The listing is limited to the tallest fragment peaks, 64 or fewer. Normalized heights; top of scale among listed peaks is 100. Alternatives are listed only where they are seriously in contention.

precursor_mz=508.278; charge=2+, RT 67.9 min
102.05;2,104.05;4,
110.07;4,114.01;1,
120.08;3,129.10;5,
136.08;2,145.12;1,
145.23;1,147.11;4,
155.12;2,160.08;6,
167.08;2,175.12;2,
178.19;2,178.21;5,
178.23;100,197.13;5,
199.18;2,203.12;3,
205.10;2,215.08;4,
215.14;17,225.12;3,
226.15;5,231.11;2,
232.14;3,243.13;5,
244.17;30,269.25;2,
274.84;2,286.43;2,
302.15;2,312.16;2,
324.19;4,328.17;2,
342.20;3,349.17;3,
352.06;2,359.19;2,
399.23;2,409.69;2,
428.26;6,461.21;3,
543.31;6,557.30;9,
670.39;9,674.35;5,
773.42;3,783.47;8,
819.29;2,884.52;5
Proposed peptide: ELVMALDPK
Probability correct: 99%
Calculated mass: 1014.5420 Da | Bonds covered: 6 of 8 | Neutral mass: 1014.541 Da | Residues whose order the peaks leave open: E1-L2, A5-L6
Fragment assignments: 102.05 = a1, 104.05 = immonium M, 129.10 = y1-H2O, 147.11 = y1, 215.14 = a2, 225.12 = b2-H2O, 226.15 = y2-H2O, 243.13 = b2, 244.17 = y2, 302.15 = VMA internal, 324.19 = b3-H2O, 342.20 = b3, 359.19 = y3, 543.31 = y5, 674.35 = y6, 773.42 = y7
Probably co-isolated: MTLIEVGPR (2+), giving 175.12 = y1, 428.26 = y4, 557.30 = y5, 670.39 = y6, 783.47 = y7, 884.52 = y8

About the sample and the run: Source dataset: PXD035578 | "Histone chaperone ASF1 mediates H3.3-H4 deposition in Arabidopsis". Source species: Arabidopsis thaliana. Co-immunoprecipitation of epitope-tagged ASF1 from young inflorescences; urea digestion with Lys-C and trypsin; C18 desalting; 140 min nano-LC gradient on an in-house ReproSil C18 column; Orbitrap Fusion/Lumos MS/MS. Sample conditions: strain: Col-0; method: IP-MS, 140 min gradient, Orbitrap. Proteins were digested with trypsin. Ions fragmented via HCD.